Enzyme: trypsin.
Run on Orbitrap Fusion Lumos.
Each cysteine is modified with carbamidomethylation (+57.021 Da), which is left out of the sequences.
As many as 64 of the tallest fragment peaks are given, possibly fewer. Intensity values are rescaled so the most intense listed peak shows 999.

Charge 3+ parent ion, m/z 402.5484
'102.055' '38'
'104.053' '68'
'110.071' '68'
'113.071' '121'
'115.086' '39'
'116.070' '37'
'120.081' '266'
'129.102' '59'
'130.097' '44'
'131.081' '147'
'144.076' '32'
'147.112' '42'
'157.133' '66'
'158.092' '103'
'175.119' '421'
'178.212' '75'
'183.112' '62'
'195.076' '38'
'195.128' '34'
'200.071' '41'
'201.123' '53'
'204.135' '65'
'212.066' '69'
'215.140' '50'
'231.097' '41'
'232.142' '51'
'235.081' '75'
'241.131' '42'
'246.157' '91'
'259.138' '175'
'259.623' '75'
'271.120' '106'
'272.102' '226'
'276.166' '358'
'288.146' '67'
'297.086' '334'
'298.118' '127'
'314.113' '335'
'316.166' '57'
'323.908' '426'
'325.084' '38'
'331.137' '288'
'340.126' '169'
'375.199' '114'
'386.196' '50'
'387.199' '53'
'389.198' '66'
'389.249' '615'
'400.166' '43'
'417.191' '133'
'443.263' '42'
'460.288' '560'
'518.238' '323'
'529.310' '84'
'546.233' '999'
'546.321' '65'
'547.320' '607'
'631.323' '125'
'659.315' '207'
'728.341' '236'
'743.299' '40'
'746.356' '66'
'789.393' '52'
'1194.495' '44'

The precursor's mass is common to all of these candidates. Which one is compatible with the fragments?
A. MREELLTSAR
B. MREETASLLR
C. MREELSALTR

Pick C, MREELSALTR. Per candidate, the matched b and y ions number 7 for A, 4 for B and 11 for C.

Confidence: confident
What each peak is: 102.055 [imm E]; 104.053 [imm M]; 158.092 [y1-NH3]; 175.119 [y1]; 183.112 [int LS-H2O]; 195.128 [y3^2]; 201.123 [int LS]; 215.140 [int LT]; 259.138 [y2-NH3]; 271.120 [b2-NH3]; 276.166 [y2]; 288.146 [b2]; 389.198 [a3]; 389.249 [y3]; 400.166 [b3-NH3]; 417.191 [b3]; 443.263 [y4-NH3]; 460.288 [y4]; 518.238 [a4]; 529.310 [y5-H2O]; 546.233 [b4]; 547.320 [y5]; 631.323 [a5]; 659.315 [b5]; 728.341 [b6-H2O]; 746.356 [b6]